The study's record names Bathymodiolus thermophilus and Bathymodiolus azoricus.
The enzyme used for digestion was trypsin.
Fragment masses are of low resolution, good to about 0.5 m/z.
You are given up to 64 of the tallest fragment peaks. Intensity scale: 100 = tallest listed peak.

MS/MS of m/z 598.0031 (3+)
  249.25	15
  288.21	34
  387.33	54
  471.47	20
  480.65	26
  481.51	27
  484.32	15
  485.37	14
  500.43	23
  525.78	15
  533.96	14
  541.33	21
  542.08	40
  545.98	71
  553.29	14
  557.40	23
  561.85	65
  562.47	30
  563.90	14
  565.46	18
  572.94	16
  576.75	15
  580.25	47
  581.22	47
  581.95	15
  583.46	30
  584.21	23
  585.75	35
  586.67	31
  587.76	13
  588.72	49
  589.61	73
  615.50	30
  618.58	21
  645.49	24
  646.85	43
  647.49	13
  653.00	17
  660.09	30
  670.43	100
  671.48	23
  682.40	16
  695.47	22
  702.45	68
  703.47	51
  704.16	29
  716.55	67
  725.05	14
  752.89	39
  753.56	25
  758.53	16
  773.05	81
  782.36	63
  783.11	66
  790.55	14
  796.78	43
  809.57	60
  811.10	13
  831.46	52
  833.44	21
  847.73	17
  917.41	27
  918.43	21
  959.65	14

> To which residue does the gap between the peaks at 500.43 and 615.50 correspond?
Observed difference: 115.07. Matching residue: aspartate (D). Residue mass: 115.03.

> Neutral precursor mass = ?
Neutral mass = 3 × (m/z − 1.00728) = 1790.987 Da.

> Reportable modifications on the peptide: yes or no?
No reportable modification.

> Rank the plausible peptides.
KAPFLIYQESDIVIR
Reliability: 99%
Next best: none in contention

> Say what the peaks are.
[(288.21, "y2"), (387.33, "y3"), (500.43, "y4"), (615.50, "y5"), (702.45, "y6"), (831.46, "y7"), (959.65, "y8"), (561.85, "y9++"), (618.58, "y10++"), (796.78, "y13++"), (557.40, "b5"), (670.43, "b6"), (833.44, "b7"), (481.51, "b8++"), (545.98, "b9++"), (589.61, "b10++"), (646.85, "b11++"), (752.89, "b13++"), (809.57, "b14++"), (671.48, "b6 iso1")]

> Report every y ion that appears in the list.
y2, y3, y4, y5, y6, y7, y8, y9, y10 and y13.

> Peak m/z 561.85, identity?
m/z 561.85 is labelled y9++, which refers to the last 9 residues (YQESDIVIR), charge 2+.

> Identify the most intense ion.
The ion b6 gives the peak at m/z 670.43; it corresponds to the first 6 residues (KAPFLI), charge 1+.

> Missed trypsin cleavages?
Yes; the enzyme missed 1, after K1.